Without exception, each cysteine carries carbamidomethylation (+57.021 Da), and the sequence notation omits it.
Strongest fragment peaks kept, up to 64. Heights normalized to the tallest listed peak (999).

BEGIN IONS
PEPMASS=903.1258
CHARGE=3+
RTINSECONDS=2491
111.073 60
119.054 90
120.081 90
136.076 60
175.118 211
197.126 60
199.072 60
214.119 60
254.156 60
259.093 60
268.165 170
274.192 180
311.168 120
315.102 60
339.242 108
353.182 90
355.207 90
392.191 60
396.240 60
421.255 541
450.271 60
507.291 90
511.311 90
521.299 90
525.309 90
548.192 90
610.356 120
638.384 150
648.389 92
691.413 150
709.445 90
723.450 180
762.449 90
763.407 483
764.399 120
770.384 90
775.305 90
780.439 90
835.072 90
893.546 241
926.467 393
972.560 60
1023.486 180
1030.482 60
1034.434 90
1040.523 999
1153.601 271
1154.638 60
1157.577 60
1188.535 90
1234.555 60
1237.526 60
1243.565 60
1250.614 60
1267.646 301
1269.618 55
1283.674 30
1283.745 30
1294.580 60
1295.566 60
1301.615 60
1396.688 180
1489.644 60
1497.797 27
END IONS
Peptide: GLPVGTIAALDSSEENLNYDQVFVR (99%)
PTMs: none; Chemical formula: C119H187N31O41; Backbone bonds with an ion: 14 of 24; Source protein: Alkaline/neutral invertase (CEY00_Acc16258, A0A2R6QQ45); Residues: 128-152; Organism: Actinidia chinensis; Measured neutral mass: 2706.356 Da; Residues the ladder does not order: G1-P3, V4-T6, A8-L10, D11-E14, Q21-V22
Fragment annotation:
175.118 y1
274.192 y2
421.255 y3
648.389 y5
763.407 y6
926.467 y7
1040.523 y8
1153.601 y9
1267.646 y10
1396.688 y11
268.165 b3
525.309 b6
638.384 b7
893.546 b10
1023.486 y8-NH3
1250.614 y10-NH3
507.291 b6-H2O
691.413 b8-H2O
762.449 b9-H2O
259.093 internal EE
120.081 imm(F)
136.076 imm(Y)

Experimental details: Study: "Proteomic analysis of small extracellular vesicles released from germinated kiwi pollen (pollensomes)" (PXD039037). The biological source of the sample is Actinidia chinensis. Sample details: material: extracellular vesicles from pollen; treatment: germinated pollen; medium: germination medium (10% sucrose, boric acid, calcium nitrate). Digestion was done with trypsin. Instrument = TripleTOF 6600.